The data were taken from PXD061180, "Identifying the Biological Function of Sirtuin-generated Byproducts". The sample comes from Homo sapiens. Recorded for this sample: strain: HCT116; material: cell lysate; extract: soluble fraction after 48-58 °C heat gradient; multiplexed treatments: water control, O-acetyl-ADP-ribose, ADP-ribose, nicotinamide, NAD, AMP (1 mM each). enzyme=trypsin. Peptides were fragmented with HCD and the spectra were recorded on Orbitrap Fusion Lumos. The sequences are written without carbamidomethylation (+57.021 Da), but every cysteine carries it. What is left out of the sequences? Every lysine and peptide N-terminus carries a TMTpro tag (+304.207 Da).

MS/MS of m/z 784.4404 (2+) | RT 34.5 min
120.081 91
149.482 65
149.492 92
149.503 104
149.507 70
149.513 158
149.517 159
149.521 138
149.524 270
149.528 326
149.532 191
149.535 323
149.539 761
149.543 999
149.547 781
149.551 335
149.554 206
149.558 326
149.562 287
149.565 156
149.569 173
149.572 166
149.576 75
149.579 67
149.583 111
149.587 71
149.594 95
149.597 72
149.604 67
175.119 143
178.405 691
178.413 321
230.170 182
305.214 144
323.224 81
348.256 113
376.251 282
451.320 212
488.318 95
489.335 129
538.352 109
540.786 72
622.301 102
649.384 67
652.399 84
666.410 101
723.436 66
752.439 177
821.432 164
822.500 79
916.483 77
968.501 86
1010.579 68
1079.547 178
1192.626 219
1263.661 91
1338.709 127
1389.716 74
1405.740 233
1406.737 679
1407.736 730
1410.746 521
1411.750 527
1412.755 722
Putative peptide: AIYANNEISLR
Estimated confidence: 80%
Measured neutral mass: 1566.866 Da
Fragment matches:
mz,ion
376.251,b1
1192.626,y10
1079.547,y9
305.214,intact tag
175.119,y1
489.335,b2
348.256,a1
488.318,y4
1263.661,b9-NH3
652.399,b3
916.483,y8
723.436,b4